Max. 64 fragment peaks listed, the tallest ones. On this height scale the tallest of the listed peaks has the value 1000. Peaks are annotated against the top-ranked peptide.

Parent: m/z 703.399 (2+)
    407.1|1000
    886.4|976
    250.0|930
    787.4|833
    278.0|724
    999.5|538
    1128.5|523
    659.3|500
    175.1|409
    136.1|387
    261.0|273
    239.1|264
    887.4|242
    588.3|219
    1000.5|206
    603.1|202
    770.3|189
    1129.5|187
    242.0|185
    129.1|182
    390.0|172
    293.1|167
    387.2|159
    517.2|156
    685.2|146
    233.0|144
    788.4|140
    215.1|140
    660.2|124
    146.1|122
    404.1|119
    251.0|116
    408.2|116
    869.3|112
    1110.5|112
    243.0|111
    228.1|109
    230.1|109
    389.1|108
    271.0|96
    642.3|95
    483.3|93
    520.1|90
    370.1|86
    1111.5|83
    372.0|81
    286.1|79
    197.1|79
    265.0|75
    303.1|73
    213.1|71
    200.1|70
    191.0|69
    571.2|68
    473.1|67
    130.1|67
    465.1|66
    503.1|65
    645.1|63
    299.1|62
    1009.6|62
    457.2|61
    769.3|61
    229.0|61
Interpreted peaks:
  175.1 y1 +R
  303.1 y2 +K
  404.1 y3 +T
  517.2 y4 +I
  588.3 y5 +A
  659.3 y6 +A
  787.4 y7 +Q
  886.4 y8 +V
  999.5 y9 +I
  1128.5 y10 +E
  278.0 b2 +NY
  407.1 b3 +E
  520.1 b4 +I
  286.1 y2-NH3
  387.2 y3-NH3
  571.2 y5-NH3
  642.3 y6-NH3
  769.3 y7-H2O
  1110.5 y10-H2O
  261.0 b2-NH3
  389.1 b3-H2O
  390.0 b3-NH3
  503.1 b4-NH3
  250.0 a2
  136.1 immonium Y
  408.2 b3 iso1
  660.2 y6 iso1
  788.4 y7 iso1
  887.4 y8 iso1
  1000.5 y9 iso1
  1129.5 y10 iso1
Rank 1: NYEIVQAAITKR (confidence 99%)
Chemical formula: C62H104N18O19; Calculated monoisotopic mass: 1404.7725 Da; Share of listed intensity explained: 73%; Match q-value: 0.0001; Source protein: Uncharacterized protein ORF81 (ORF81, F1D1A3)

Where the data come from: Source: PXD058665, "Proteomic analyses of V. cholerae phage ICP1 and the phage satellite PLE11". The study's record names Vibrio cholerae O1 biovar El Tor str. N16961 and Vibrio phage ICP1_2006_E. Sample conditions: strain: ICP1_2006_Dha_E deltaCRISPR deltacas2-3; material: purified ICP1 virions; genotype: PLE-negative host; treatment: infection with ICP1_2006_Dha_E deltaCRISPR deltacas2-3 at MOI 2.5. The digestion used trypsin. MS instrument: Orbitrap Fusion Lumos | fragmentation: HCD. Low-resolution MS/MS; allow 0.5 m/z on fragment masses.